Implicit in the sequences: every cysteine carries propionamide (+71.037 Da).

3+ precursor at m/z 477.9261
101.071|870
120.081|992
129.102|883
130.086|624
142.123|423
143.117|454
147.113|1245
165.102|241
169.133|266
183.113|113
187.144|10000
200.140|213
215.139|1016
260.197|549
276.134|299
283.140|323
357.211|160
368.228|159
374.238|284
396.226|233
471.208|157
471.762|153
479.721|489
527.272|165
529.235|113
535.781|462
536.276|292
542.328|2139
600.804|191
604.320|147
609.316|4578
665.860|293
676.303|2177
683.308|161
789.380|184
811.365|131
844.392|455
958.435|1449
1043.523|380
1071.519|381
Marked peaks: imm(Q) 101.071; y1-H2O 129.102; y1-NH3 130.086; y1 147.113; a2 187.144; b2 215.139; internal VKE 357.211; b9-NH3++ 527.272; b9++ 535.781; y11-NH3++ 600.804; y11++ 609.316; y12++ 665.860
Candidate: TINAWVKEQTGGK, probability 0.90
Mods: none
Formula: C63H102N18O20
Theoretical neutral mass: 1430.7518 Da
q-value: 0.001
Protein match: Leukocyte elastase inhibitor (SERPINB1, Q1JPB0)
Organism: Bos taurus
Measured neutral mass: 1430.756 Da
Stretches of unproven order: N3-Q9, T10-G12

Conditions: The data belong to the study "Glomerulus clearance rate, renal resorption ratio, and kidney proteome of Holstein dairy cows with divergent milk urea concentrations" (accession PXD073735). The analysed material came from Bos taurus. Sample details: strain: German Holstein; material: kidney cortex and medulla; medium: total mixed ration, 15% crude protein. Protease for the digest: trypsin. The spectra were recorded on Q Exactive HF.